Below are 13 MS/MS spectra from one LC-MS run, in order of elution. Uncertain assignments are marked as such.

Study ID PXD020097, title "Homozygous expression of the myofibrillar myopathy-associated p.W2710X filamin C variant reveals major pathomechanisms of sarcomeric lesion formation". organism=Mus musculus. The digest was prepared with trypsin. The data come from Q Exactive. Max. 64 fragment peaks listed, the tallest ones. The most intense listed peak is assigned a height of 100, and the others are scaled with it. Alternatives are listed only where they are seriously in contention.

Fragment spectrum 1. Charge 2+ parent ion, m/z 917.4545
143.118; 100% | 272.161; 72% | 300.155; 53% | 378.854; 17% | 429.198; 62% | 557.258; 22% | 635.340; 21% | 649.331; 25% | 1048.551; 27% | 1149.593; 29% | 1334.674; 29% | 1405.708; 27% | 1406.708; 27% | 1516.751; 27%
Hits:
* [Carbamidomethyl]-LEEAGGATSAQIEMNKK	low, 40%
* other	low, 60%
Interpreted peaks:
143.118 → a1
272.161 → a2
429.198 → b3
300.155 → b2
1149.593 → y10
1334.674 → y13
1516.751 → y15-H2O
1406.708 → y14 M+1
1405.708 → y14
1048.551 → y9
649.331 → y5
557.258 → b5

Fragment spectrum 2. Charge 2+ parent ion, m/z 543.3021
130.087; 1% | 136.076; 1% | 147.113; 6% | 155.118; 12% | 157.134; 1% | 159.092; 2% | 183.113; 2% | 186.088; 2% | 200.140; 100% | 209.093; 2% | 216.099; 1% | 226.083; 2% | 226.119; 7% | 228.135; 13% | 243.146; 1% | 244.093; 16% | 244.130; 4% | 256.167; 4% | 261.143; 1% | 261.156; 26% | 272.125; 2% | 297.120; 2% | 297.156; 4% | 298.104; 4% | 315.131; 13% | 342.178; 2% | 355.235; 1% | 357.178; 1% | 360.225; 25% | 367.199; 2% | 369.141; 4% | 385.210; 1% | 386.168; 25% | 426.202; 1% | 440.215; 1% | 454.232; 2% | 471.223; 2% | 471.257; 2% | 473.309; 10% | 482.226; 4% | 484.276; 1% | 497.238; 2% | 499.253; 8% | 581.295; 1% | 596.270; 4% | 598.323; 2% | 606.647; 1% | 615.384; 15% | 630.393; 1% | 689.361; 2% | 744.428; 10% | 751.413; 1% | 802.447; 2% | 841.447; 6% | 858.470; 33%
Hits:
* [Carbamidomethyl]-GLNEAAIVNK	moderate, 65%
* other	very low, 35%
Interpreted peaks:
200.140 → a2
858.470 → y8
261.156 → y2
360.225 → y3
386.168 → internal NEAA
244.093 → internal NE
615.384 → y6
228.135 → b2
315.131 → internal NEA
473.309 → y4
744.428 → y7
841.447 → y8-NH3
147.113 → y1
244.130 → y2-NH3
256.167 → internal AAI
596.270 → b6-NH3
342.178 → b3
226.083 → internal NE-H2O
272.125 → internal EAA
471.223 → b4
297.120 → internal NEA-H2O
243.146 → y2-H2O
216.099 → internal NE-CO
357.178 → internal LNE
355.235 → internal AAIV
385.210 → internal EAAI
130.087 → y1-NH3

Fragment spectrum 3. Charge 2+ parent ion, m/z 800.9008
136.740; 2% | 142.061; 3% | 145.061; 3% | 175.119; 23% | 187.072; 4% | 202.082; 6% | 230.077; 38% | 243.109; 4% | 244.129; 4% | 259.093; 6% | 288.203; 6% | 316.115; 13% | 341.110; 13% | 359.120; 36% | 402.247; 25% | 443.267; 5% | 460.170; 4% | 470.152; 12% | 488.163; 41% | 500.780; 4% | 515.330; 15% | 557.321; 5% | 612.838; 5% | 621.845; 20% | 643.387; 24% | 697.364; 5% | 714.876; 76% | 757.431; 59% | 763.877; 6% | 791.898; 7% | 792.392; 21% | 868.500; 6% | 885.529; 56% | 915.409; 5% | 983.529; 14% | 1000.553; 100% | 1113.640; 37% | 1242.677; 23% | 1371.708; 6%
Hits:
* [Carbamidomethyl]-DGEEIDKNQINIR	high, 90%
Interpreted peaks:
1000.553 → y8
714.876 → y12++
757.431 → y6
885.529 → y7
488.163 → b4
230.077 → b2
1113.640 → y9
359.120 → b3
402.247 → y3
643.387 → y5
1242.677 → y10
175.119 → y1
792.392 → p-NH3++
621.845 → y10++
515.330 → y4
983.529 → y8-NH3
316.115 → internal GEE
341.110 → b3-H2O
470.152 → b4-H2O
791.898 → p-H2O++
868.500 → y7-NH3
202.082 → a2
288.203 → y2
259.093 → internal EE
443.267 → y7++
612.838 → y10-H2O++
557.321 → y9++
500.780 → y8++
460.170 → a4
244.129 → internal DK
187.072 → internal GE
243.109 → internal NQ
145.061 → a1

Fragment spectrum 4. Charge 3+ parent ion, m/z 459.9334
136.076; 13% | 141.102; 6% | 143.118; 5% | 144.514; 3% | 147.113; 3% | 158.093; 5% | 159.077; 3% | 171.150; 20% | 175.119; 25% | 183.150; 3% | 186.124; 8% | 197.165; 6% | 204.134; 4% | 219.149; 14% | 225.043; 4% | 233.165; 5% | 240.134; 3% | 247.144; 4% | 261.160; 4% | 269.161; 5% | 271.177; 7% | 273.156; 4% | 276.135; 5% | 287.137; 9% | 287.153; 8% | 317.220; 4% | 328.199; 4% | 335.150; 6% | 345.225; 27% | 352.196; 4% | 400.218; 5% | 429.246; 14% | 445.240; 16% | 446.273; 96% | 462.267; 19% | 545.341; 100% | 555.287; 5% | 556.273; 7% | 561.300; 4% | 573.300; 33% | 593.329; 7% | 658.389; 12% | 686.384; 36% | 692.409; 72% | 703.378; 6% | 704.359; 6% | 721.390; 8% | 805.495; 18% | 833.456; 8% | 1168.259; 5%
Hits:
* [Carbamidomethyl]-KTSAQLFVTGIR	high, 85%
* other	very low, 15%
Interpreted peaks:
545.341 → y5
446.273 → y4
692.409 → y6
686.384 → b6
573.300 → b5
345.225 → y3
175.119 → y1
805.495 → y7
445.240 → b4
219.149 → internal FV-CO
429.246 → y4-NH3
658.389 → a6
287.137 → internal SAQ
186.124 → b1
287.153 → b5++
833.456 → b7
556.273 → b5-NH3
271.177 → y2-NH3
158.093 → y1-NH3
555.287 → b5-H2O
233.165 → internal LF-CO
269.161 → b2-H2O
400.218 → internal SAQL
328.199 → y3-NH3
247.144 → internal FV
261.160 → internal LF
159.077 → internal SA

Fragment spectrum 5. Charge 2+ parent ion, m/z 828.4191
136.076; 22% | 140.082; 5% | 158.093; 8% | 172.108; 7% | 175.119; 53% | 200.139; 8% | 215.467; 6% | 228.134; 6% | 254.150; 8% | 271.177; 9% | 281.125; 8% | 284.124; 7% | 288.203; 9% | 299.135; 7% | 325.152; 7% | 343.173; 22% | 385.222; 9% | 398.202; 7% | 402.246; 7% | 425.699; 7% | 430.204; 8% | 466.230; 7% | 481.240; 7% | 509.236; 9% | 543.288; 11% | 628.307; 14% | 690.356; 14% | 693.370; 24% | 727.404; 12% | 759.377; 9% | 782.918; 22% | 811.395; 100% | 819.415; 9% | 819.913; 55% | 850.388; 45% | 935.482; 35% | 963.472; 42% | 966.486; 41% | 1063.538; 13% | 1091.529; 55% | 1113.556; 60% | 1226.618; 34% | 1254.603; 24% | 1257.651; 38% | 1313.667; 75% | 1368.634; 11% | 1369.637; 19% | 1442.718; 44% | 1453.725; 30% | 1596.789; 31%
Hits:
* [Carbamidomethyl]-RESIFC[Carbamidomethyl]IQYNIR	high, 90%
Interpreted peaks:
1313.667 → y10
1113.556 → y8
819.913 → p-NH3++
1091.529 → b8
175.119 → y1
850.388 → b6
1442.718 → y11
963.472 → b7
966.486 → y7
935.482 → a7
1254.603 → b9
693.370 → y5
136.076 → imm Y
343.173 → b2
690.356 → b5
1063.538 → a8
1368.634 → b10
543.288 → b4
271.177 → y2-NH3
288.203 → y2
385.222 → y3-NH3
819.415 → p-H2O++
430.204 → b3
200.139 → internal NI-CO
158.093 → y1-NH3
402.246 → y3
425.699 → b6++
228.134 → internal NI

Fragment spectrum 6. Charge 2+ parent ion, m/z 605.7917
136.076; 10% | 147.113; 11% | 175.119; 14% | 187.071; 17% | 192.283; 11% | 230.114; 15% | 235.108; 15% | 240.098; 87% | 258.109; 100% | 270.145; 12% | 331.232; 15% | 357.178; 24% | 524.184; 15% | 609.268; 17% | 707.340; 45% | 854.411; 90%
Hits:
* [Formyl]-GTAVFTC[Carbamidomethyl]DIAK	high, 85%
* other	very low, 15%
Interpreted peaks:
258.109 → b3
854.411 → y7
240.098 → b3-H2O
707.340 → y6
357.178 → b4
187.071 → b2
230.114 → a3
524.184 → internal FTC[Carbamidomethyl]D
331.232 → y3
147.113 → y1

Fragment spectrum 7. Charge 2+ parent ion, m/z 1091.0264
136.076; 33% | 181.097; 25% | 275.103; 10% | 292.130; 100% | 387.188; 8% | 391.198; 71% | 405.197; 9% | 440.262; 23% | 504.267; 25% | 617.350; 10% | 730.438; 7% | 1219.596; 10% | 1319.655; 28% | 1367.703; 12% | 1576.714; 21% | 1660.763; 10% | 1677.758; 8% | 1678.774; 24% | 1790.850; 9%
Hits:
* YQVITN[Deamidated]GGQC[Carbamidomethyl]EAELIVEEK	high, 85%
* other	very low, 15%
Interpreted peaks:
292.130 → b2
391.198 → b3
136.076 → imm Y
504.267 → y4
1576.714 → y14
1660.763 → b15-NH3
275.103 → b2-NH3
617.350 → y5
1219.596 → y10
405.197 → y3
1790.850 → y16
1677.758 → b15
387.188 → y3-H2O
730.438 → y6

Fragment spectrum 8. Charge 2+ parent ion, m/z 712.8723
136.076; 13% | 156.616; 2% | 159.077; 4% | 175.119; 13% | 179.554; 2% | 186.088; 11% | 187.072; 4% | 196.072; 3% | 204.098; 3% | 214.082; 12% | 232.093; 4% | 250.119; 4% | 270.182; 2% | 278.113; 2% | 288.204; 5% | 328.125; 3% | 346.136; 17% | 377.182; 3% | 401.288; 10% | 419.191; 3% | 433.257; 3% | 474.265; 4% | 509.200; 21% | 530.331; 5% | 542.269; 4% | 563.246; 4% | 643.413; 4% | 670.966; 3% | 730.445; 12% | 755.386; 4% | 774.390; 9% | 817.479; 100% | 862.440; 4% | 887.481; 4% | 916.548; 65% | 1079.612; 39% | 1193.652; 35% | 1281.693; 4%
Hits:
* [Carbamidomethyl]-SSNYVSSLEILR	moderate, 70%
* other	very low, 30%
Interpreted peaks:
817.479 → y7
916.548 → y8
1079.612 → y9
1193.652 → y10
509.200 → b4
346.136 → b3
175.119 → y1
136.076 → imm Y
214.082 → b2-H2O
730.445 → y6
401.288 → y3
288.204 → y2
530.331 → y4
643.413 → y5
250.119 → internal NY-CO
232.093 → b2
377.182 → internal NYV
204.098 → a2
328.125 → b3-H2O
278.113 → internal NY

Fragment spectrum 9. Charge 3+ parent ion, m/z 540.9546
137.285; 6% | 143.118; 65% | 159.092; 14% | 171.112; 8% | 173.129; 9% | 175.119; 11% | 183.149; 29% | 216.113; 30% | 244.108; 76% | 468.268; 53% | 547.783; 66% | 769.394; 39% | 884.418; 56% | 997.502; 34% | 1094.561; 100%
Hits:
* GIGWIPLDSVDH[Carbamidomethyl]VR	moderate, 70%
* other	very low, 30%
Interpreted peaks:
1094.561 → y9
244.108 → internal GW
547.783 → y9++
143.118 → a2
884.418 → y7
468.268 → y3
769.394 → y6
997.502 → y8
216.113 → internal GW-CO
159.092 → imm W
175.119 → y1
171.112 → b2

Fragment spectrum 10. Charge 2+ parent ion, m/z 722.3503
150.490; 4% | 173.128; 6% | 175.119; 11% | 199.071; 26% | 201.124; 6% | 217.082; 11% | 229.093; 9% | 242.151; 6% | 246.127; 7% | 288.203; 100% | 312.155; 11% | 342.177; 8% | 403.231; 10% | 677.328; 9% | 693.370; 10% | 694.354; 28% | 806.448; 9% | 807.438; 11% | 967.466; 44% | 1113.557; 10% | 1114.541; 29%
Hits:
* ESIFC[Carbamidomethyl]IQYN[Deamidated]IR	very high, 99%
Interpreted peaks:
288.203 → y2
967.466 → y7
1114.541 → y8
694.354 → y5
199.071 → b2-H2O
175.119 → y1
217.082 → b2
807.438 → y6
312.155 → b3-H2O
403.231 → y3
677.328 → y5-NH3
242.151 → internal IQ
201.124 → internal SI
173.128 → internal SI-CO

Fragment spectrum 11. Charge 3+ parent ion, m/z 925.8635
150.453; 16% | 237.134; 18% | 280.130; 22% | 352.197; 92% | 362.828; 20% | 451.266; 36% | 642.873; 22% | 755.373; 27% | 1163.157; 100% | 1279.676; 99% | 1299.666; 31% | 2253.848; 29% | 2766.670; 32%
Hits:
* TIHVPAGRPIELVIPITGRPPPTASW	low, 60%
* other	low, 40%
Interpreted peaks:
1163.157 → y22++
1279.676 → y12
352.197 → b3
451.266 → b4
755.373 → y7
642.873 → b12++
237.134 → internal HV

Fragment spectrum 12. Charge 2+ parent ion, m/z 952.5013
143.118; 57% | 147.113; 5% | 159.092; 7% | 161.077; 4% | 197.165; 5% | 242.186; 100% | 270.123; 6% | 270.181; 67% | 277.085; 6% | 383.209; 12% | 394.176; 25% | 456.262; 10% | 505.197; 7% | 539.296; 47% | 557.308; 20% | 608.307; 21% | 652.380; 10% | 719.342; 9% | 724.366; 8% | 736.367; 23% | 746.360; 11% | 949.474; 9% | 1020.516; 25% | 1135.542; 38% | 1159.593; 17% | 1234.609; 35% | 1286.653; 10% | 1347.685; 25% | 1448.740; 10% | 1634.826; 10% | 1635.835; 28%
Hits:
* [Carbamidomethyl]-LVWTLVDANVQTLSC[Carbamidomethyl]K	moderate, 70%
* other	very low, 30%
Interpreted peaks:
242.186 → a2
270.181 → b2
143.118 → a1
539.296 → b4-H2O
1135.542 → y10
1234.609 → y11
1347.685 → y12
394.176 → y3
1020.516 → y9
736.367 → y6
608.307 → y5
557.308 → b4
652.380 → b5-H2O
1634.826 → y14
456.262 → b3
1448.740 → y13
949.474 → y8
719.342 → y6-NH3
159.092 → imm W
147.113 → y1

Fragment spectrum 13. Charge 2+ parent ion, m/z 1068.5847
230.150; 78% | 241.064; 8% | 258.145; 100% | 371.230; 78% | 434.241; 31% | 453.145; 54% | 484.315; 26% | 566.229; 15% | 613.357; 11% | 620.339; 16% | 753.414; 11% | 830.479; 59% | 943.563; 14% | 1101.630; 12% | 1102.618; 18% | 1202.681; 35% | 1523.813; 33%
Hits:
* [Carbamidomethyl]-SIILEGTYTGTLPISVTWK	moderate, 70%
* other	very low, 30%
Interpreted peaks:
258.145 → b2
371.230 → b3
230.150 → a2
830.479 → y7
1202.681 → y11
1523.813 → y14
434.241 → y3
484.315 → b4
620.339 → y5
943.563 → y8
1101.630 → y10
753.414 → b7-H2O
613.357 → b5